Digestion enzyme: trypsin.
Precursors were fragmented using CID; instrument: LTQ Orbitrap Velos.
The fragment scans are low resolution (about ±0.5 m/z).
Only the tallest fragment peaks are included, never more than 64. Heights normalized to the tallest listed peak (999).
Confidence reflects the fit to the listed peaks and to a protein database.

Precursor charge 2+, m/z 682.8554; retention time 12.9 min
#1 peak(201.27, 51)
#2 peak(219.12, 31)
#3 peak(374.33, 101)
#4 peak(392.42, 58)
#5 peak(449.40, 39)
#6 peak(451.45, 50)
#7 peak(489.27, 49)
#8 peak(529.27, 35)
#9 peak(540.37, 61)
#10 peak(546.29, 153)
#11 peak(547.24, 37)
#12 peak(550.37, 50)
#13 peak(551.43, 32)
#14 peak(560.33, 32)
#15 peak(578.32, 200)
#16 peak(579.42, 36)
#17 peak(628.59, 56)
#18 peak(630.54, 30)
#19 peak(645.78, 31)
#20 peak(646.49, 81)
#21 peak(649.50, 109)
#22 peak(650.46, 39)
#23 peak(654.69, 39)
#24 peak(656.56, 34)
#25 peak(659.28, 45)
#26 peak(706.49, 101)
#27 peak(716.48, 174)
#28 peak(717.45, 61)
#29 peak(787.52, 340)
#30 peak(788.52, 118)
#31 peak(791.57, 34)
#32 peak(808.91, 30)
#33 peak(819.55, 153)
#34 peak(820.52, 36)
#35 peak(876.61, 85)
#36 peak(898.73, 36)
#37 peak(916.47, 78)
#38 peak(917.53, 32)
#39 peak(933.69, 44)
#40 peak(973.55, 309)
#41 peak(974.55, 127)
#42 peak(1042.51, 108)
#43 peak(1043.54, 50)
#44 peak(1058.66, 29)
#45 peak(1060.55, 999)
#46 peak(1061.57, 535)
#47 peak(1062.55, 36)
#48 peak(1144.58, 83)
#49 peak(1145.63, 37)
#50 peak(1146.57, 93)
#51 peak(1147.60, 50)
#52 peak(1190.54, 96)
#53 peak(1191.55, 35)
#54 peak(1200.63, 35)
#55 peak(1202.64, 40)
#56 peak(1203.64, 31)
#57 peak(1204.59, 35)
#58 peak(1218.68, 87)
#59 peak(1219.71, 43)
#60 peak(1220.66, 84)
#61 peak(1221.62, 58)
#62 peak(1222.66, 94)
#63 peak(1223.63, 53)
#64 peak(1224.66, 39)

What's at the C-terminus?
Arginine, R.

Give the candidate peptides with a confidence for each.
1) [+304.2054]-SGEAGLGGQER (confidence 99%)

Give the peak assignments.
392.42 [b1], 449.40 [b2], 489.27 [y4], 529.27 [y5-NH3], 546.29 [y5], 547.24 [y5 isotope], 550.37 [a3], 560.33 [b3-H2O], 578.32 [b3], 579.42 [b3 isotope], 649.50 [b4], 650.46 [b4 isotope], 659.28 [y6], 706.49 [b5], 716.48 [y7], 717.45 [y7 isotope], 787.52 [y8], 788.52 [y8 isotope], 791.57 [a6], 819.55 [b6], 820.52 [b6 isotope], 876.61 [b7], 916.47 [y9], 917.53 [y9 isotope], 933.69 [b8], 973.55 [y10], 974.55 [y10 isotope], 1190.54 [b10], 1191.55 [b10 isotope]

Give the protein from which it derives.
Zinc finger protein 219 (Zfp219, A6KEF7, Rattus norvegicus), residues 716 to 726.